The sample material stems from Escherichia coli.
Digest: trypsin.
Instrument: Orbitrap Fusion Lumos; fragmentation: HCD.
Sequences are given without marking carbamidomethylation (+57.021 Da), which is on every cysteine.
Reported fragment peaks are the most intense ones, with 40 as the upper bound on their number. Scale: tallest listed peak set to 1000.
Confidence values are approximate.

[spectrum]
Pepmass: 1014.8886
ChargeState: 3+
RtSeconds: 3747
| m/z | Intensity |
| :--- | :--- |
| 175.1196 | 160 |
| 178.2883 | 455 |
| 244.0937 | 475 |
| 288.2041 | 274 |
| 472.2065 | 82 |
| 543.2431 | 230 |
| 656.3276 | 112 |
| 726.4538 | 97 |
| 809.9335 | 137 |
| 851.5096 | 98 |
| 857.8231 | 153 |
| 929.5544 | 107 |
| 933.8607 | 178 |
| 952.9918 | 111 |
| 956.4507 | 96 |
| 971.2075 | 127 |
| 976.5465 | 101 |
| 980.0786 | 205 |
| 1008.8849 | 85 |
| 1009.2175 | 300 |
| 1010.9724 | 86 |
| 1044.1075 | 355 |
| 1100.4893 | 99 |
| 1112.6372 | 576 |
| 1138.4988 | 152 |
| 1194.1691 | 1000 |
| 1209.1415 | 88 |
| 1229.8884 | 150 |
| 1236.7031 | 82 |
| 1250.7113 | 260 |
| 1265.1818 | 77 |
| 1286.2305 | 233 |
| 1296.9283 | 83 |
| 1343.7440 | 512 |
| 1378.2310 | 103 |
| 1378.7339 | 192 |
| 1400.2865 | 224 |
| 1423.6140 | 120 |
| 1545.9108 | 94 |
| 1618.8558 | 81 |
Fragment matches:
175.12,y(1) +R
288.20,y(2) +I
726.45,y(6)
1236.70,y(10)
1545.91,y(13) +PLV
851.51,y(14)++ +R
929.55,y(16)++ +GV
980.08,y(17)++ +T
1044.11,y(18)++ +Q
1112.64,y(19)++ +H
1194.17,y(20)++ +Y
1250.71,y(21)++ +I
1286.23,y(22)++ +A
1343.74,y(23)++ +D
1400.29,y(24)++ +I
933.86,y(24)+++
976.55,y(25)+++ +Q
244.09,b(2) +DQ
472.21,b(4) +ID
543.24,b(5) +A
656.33,b(6) +I
956.45,b(8) +YH
1265.18,b(22)++
1378.23,b(24)++ +PE
1008.88,precursor-H2O+++
1009.22,precursor-NH3+++
1378.73,b(24)++ isotope
Top candidate: DQIDAIYHQTGVRPLVFYSIVLPEIR
Match confidence: confident
Modified residues: none
Calculated mass: 3041.6338 Da
Mass error: +3.3 ppm
Share of listed intensity explained: 77%
Bond coverage: 17 of 25
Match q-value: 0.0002
Source protein: Phosphoenolpyruvate synthase regulatory protein (ppsR, P0A8A6)
Location: 54-79
Order taken from the database: G11-V12, P14-V16, F17-I20, V21-L22, P23-E24